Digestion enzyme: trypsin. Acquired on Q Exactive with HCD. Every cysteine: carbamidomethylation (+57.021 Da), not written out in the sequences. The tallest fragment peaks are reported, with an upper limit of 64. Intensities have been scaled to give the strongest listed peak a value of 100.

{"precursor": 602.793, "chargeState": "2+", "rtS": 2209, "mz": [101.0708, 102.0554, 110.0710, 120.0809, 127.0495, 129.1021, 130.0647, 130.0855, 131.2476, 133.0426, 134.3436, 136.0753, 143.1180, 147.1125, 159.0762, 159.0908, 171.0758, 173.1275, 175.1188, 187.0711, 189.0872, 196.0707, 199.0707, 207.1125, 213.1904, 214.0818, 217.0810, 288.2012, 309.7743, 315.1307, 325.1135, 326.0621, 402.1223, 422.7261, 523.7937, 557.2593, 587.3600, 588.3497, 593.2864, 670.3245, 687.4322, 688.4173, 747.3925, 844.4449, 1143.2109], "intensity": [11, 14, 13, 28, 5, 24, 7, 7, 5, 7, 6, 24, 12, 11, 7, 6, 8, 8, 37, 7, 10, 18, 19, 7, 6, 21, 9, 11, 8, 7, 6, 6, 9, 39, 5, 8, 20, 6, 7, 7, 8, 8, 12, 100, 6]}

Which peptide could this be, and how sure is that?
GSSEPCWLIR
Match confidence: very strong
Not ruled out: none in contention

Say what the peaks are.
  175.1188 y(1)
  288.2012 y(2)
  587.3600 y(4)
  747.3925 y(5)
  844.4449 y(6)
  422.7261 y(6)²⁺
  127.0495 b(2)-H2O
  214.0818 b(3)-H2O
  189.0872 int SE-CO
  199.0707 int SE-H2O
  217.0810 int SE
  102.0554 immonium E
  133.0426 immonium C(cam)
  159.0908 immonium W

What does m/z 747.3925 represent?
m/z: 747.3925 | Ion: y(5) | Description: the last 5 residues (CWLIR), charge 1+

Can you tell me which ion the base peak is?
m/z 844.4449 is y(6): the last 6 residues (PCWLIR), charge 1+.

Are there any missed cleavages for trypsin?
There are none.